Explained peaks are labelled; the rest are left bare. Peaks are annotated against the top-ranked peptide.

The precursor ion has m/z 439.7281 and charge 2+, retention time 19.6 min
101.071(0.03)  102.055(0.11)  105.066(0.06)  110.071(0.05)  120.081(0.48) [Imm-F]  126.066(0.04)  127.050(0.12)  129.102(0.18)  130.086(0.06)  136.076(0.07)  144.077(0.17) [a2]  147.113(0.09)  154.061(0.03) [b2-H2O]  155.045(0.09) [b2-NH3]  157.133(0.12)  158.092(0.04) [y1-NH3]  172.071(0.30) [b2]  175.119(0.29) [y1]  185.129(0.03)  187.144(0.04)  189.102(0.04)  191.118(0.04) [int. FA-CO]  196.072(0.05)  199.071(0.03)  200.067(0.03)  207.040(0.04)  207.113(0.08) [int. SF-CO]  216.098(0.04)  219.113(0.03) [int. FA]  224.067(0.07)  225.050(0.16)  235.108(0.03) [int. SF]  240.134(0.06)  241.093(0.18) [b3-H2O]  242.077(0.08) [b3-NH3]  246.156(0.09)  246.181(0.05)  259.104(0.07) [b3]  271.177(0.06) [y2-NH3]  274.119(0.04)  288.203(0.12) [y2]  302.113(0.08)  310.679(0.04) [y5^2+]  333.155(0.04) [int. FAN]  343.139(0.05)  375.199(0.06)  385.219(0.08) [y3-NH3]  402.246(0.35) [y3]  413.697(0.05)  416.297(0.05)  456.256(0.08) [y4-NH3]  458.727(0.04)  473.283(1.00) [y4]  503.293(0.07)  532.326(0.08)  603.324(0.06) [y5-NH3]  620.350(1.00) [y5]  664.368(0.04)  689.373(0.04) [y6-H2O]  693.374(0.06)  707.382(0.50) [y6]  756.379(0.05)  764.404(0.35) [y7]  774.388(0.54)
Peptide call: NGSFANLR
Match confidence: 99%
Mods: none
Formula: C37H59N13O12
Calculated mass: 877.4406 Da
Error: +1.2 ppm
Share of listed intensity explained: 66%
Bonds covered: 7 of 7
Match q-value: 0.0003
Measured neutral mass: 877.442 Da
Order taken from the database: none

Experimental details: The sample is from Homo sapiens. Conditions of this sample: material: right atrium biopsy; clinical group: mitral valve regurgitation; fraction: 6. Enzymatic digestion was performed using trypsin. Mass spectrometer: Q Exactive. Fragmentation method: HCD.